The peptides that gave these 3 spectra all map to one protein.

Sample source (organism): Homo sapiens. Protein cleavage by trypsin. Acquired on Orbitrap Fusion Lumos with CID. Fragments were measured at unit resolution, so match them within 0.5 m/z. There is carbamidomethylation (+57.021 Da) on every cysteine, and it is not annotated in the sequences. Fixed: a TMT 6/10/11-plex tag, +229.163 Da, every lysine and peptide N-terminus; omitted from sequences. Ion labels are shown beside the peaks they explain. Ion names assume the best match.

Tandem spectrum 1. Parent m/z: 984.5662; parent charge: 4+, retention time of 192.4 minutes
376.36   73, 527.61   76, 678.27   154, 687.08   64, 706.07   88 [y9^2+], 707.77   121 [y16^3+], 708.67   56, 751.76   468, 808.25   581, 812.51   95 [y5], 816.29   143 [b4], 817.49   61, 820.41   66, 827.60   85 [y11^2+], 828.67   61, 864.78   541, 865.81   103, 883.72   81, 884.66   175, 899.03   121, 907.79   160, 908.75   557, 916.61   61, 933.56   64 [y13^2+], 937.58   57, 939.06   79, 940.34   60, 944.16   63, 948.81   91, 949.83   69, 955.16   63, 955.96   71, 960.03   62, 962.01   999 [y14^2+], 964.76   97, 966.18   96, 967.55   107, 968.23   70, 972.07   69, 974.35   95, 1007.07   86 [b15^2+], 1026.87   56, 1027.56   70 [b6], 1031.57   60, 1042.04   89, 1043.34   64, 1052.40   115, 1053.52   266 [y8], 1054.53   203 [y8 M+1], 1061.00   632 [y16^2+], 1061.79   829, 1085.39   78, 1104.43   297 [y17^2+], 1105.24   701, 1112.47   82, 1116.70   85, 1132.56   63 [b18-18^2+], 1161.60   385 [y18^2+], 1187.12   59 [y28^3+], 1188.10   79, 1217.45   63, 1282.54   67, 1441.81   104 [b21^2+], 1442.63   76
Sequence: FIYYPNPTFELLSPTGVLDQKPGSPIILK 0.99

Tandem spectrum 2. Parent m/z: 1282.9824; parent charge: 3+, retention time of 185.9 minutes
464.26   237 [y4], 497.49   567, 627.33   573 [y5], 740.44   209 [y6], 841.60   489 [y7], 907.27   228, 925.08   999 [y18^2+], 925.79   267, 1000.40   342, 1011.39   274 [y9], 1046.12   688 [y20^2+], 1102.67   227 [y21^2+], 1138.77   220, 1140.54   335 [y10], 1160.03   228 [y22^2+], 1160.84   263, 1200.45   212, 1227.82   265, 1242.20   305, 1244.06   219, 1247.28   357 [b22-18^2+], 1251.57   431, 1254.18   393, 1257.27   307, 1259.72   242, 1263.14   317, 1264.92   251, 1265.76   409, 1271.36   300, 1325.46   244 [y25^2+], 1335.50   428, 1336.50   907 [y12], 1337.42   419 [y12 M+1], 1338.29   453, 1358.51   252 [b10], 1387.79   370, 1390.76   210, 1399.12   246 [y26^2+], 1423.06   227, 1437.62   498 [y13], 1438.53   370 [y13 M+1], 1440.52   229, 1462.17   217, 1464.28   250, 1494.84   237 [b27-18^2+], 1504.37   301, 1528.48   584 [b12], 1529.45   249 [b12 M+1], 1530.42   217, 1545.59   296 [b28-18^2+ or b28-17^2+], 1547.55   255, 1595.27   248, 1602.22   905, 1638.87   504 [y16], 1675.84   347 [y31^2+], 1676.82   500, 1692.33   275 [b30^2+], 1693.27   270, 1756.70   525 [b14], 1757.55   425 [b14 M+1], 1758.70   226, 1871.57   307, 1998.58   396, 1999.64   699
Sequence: APVPIDDNFCGLDINQPLGGSTPVEGLTLYTTSR 0.99

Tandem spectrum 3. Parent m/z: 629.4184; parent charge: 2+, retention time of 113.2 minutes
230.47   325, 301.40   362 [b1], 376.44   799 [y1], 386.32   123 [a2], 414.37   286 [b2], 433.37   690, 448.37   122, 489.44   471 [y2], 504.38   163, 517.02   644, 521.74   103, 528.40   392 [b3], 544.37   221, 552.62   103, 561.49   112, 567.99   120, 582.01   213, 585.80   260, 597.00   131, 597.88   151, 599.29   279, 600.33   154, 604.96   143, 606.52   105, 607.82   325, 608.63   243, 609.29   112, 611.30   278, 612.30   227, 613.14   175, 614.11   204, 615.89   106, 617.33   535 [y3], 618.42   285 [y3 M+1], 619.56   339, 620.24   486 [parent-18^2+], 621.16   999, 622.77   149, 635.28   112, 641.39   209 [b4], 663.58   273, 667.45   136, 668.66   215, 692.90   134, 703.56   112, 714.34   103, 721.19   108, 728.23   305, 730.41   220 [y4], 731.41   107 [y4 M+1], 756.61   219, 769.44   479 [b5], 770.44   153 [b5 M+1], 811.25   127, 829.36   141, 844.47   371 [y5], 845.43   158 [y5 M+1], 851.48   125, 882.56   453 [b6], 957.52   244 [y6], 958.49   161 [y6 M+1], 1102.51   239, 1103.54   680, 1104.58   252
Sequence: AINLQIK 0.99

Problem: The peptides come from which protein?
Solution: Plexin-A2 (PLXNA2, O75051).